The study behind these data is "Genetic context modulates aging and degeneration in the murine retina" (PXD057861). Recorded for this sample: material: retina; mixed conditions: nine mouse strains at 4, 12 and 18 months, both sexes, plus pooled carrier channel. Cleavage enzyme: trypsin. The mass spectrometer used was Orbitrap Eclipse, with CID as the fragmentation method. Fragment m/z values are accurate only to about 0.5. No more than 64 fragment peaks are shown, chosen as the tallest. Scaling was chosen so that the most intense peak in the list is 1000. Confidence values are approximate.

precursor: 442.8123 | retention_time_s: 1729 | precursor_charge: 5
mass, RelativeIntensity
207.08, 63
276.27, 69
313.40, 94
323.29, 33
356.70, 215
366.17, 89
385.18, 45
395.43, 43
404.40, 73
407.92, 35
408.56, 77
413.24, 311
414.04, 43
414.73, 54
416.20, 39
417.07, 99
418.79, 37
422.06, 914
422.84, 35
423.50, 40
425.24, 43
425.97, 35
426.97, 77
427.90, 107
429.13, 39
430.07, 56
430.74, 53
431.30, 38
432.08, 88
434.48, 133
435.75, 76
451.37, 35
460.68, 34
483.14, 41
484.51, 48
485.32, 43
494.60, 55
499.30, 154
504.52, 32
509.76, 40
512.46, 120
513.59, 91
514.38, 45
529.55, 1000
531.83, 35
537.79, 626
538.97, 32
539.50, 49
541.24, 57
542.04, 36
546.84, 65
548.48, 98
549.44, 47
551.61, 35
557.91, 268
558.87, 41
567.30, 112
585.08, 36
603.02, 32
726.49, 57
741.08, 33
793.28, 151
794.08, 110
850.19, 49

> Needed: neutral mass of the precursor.
Using (m/z − 1.00728) × 5, the mass is 2209.025 Da.

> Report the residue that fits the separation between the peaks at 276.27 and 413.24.
A residue mass of 137.06, that of histidine (H), matches the observed gap of 136.97.

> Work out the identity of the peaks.
276.27 [y2 +TR] | 413.24 [y3 +H] | 512.46 [y4 +V] | 313.40 [y5^2+ +L] | 404.40 [b1 +(+304.21)-V] | 548.48 [b6^2+] | 793.28 [b11^2+] | 567.30 [b12^3+ +L] | 529.55 [b11^3+ or y9^2+] | 414.04 [y3 13C]

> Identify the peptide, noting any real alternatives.
(+304.21)-VHC(+57.02)C(+57.02)PHGASC(+57.02)DLVHTR
Estimated confidence: near certain, 99%